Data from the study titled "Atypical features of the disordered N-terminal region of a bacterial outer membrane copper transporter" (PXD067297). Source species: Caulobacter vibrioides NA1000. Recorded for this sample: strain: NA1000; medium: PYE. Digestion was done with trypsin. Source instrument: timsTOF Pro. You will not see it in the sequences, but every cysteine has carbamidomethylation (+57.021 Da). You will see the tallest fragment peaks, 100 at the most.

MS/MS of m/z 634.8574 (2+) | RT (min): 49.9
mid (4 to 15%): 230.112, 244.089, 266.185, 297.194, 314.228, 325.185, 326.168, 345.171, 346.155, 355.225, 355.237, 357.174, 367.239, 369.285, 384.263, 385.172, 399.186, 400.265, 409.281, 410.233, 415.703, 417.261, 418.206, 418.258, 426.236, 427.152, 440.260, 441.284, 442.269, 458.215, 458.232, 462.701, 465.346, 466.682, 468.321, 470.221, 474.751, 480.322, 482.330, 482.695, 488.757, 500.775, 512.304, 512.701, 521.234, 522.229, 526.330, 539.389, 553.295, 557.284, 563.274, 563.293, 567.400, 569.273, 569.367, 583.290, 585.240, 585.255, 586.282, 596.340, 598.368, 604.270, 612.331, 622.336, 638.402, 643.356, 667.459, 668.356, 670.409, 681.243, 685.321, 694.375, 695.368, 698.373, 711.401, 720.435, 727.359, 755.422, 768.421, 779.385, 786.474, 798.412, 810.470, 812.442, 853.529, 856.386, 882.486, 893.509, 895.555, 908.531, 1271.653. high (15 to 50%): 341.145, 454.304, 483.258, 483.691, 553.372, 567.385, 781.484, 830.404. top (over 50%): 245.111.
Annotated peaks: 245.111 -> y2; 346.155 -> y3; 355.237 -> b4; 454.304 -> b5; 567.385 -> b6; 781.484 -> b8; 399.186 -> y4-H2O; 470.221 -> y5-H2O; 585.255 -> y6-H2O; 539.389 -> a6; 357.174 -> internal-VDAA
Best match: IAGLVLVDAATPE
Match confidence: 99%
Not ruled out: none found
Formula: C57H97N13O19
Theoretical neutral mass: 1267.7024 Da
Precursor error: -1.7 ppm
Matched intensity: 22%
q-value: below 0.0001
Protein: Alpha/beta hydrolase family protein (CCNA_03409, A0A0H3CD12)
Residues: 151-163
Residues the ladder does not order: I1-L4, V7-D8, P12-E13